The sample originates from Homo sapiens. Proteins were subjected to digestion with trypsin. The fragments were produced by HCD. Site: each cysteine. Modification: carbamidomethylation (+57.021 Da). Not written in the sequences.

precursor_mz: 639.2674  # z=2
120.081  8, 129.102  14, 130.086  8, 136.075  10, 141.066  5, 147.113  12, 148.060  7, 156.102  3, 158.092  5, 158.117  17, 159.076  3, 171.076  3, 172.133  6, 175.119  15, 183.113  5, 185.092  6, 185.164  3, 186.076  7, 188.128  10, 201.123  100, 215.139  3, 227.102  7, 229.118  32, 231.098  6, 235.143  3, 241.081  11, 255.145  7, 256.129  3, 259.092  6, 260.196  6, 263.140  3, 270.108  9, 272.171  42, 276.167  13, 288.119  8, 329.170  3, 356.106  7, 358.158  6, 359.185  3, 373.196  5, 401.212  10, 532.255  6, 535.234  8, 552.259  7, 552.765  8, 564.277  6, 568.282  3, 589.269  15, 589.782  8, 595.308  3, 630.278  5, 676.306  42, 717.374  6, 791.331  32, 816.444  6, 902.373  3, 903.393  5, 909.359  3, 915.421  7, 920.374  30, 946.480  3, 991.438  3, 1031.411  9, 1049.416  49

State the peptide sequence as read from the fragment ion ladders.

The precursor sits at m/z 639.2674 with charge 2+, so the neutral mass is 1276.520 Da.

Stepping through the y ions from the C-terminus, beginning from water plus a proton (19.018):
y1 175.119: +156.101 = R
y2 272.171: +97.052 = P
y3 401.212: +129.041 = E
y4 532.255: +131.043 = M
y5 589.269: +57.014 = G
y6 676.306: +87.037 = S
y7 791.331: +115.025 = D
y8 920.374: +129.043 = E
y9 1049.416: +129.042 = maybe E
MH+ exceeds the last y ion by 228.11, corresponding to a mass that would fit D + L/I, or E + V, or M + P

The b ladder begins at 1.007 (a proton) and is read from the N-terminus:
b2 229.118: +228.111 = a mass that would fit D + L/I, or E + V, or M + P
b3 358.158: +129.040 = maybe E

Together the steps give {228.111}{129.040}EDSGMEPR, with each open stretch written as its mass.

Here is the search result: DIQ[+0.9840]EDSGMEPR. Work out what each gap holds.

DI weighs 228.111, for the gap of 228.111.
Q[+0.9840] weighs 129.043, for the gap of 129.040.
Its calculated mass is 1276.524 Da, and the precursor gives 1276.520.

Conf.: very high, 99%
Fragment annotation: 175.119: y1 +R, 272.171: y2 +P, 401.212: y3 +E, 532.255: y4 +M, 589.269: y5 +G, 676.306: y6 +S, 791.331: y7 +D, 920.374: y8 +E, 1049.416: y9 +Q[+0.9840], 229.118: b2 +DI, 358.158: b3 +Q[+0.9840], 158.092: y1-NH3, 255.145: y2-NH3, 1031.411: y9-H2O, 201.123: a2, 227.102: int(EP), 231.098: int(Q[+0.9840]E-CO), 241.081: int(Q[+0.9840]E-H2O), 259.092: int(Q[+0.9840]E)